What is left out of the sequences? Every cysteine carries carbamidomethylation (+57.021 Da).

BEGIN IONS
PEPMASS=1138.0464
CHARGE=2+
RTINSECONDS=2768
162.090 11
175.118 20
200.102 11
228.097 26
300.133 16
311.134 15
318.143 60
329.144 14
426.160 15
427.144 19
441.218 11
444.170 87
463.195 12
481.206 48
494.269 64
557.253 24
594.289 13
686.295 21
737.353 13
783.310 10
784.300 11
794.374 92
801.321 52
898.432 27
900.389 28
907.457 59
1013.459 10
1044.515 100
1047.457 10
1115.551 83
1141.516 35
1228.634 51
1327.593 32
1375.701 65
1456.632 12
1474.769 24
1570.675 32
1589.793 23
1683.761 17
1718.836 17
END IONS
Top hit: (+26)-NSTDLEDVFLAHIGGADTFAR
Confidence in the match: moderate, 80%
Neutral mass: 2274.078 Da
Assigned peaks:
y1	175.118
a2	200.102
b2	228.097
b3-H2O	311.134
b3	329.144
b4-H2O	426.160
b4-NH3	427.144
b4	444.170
y4	494.269
b5	557.253
b6	686.295
y7	737.353
b7-H2O	783.310
b7-NH3	784.300
y8	794.374
b7	801.321
b8	900.389
y9	907.457
y10	1044.515
b9	1047.457
y11	1115.551
y12	1228.634
y13	1375.701
y14	1474.769
y15	1589.793
y16	1718.836

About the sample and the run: The sample under study is from Flavobacterium johnsoniae UW101. Sample conditions: strain: UW101; material: soluble fraction; extract: SDS-PAGE gel bands, trypsin digest. The sample was digested using trypsin. The instrument in this experiment was Orbitrap Fusion Lumos.